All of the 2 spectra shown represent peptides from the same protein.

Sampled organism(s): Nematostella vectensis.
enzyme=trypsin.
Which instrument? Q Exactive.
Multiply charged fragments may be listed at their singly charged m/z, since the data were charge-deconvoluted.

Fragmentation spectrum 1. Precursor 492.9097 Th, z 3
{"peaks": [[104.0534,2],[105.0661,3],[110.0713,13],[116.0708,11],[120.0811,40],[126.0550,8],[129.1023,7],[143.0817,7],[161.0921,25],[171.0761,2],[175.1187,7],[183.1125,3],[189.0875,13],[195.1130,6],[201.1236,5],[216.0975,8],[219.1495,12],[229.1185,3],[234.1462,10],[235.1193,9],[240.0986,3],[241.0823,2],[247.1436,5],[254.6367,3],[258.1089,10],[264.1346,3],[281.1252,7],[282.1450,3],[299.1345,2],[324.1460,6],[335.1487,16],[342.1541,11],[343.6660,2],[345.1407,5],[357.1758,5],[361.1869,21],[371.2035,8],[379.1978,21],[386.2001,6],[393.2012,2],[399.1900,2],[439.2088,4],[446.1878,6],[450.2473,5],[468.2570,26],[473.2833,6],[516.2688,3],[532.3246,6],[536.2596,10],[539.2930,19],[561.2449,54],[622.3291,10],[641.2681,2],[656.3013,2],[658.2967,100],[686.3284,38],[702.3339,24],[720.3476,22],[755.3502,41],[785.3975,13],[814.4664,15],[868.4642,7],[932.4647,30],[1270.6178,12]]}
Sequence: TSQEVFVM[Oxidation]APHSK
Conf.: 99%
Runners-up: n/a
Explained peaks:
  234.1462 y2
  371.2035 y3
  468.2570 y4
  539.2930 y5
  686.3284 y6
  343.6660 y6^2
  785.3975 y7
  393.2012 y7^2
  932.4647 y8
  516.2688 y9^2
  189.0875 b2
  446.1878 b4
  129.1023 y1-H2O
  450.2473 y4-H2O
  622.3291 y6-CH4SO
  868.4642 y8-CH4SO
  1270.6178 y11-H2O
  171.0761 b2-H2O
  299.1345 b3-H2O
  161.0921 a2
  345.1407 SQE internal
  357.1758 QEV internal
  104.0534 Imm-M
  110.0713 Imm-H
  120.0811 Imm-F

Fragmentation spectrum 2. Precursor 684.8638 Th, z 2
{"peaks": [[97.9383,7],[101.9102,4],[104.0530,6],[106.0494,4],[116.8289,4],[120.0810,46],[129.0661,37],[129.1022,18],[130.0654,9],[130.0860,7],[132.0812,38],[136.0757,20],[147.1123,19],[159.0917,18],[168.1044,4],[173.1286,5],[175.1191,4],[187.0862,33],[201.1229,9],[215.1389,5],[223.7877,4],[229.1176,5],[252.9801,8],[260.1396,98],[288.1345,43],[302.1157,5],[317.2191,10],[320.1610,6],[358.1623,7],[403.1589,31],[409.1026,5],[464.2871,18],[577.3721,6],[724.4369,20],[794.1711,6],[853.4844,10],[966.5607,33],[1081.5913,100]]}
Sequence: TWDLEFLFGIK
Conf.: 99%
Runners-up: n/a
Explained peaks:
  147.1123 y1
  317.2191 y3
  464.2871 y4
  577.3721 y5
  724.4369 y6
  853.4844 y7
  966.5607 y8
  1081.5913 y9
  288.1345 b2
  403.1589 b3
  129.1022 y1-H2O
  130.0860 y1-NH3
  260.1396 a2
  201.1229 DL-CO internal
  229.1176 DL internal
  302.1157 WD internal
  358.1623 DLE internal
  120.0810 Imm-F
  159.0917 Imm-W

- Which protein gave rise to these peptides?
  Vitellogenin (NEMVEDRAFT_v1g205229, A7S177).

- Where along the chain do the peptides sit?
  TSQEVFVMAPHSK (1014-1026), TWDLEFLFGIK (1193-1203).

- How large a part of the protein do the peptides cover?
  Sequence coverage is 2% (24 of 1488 residues).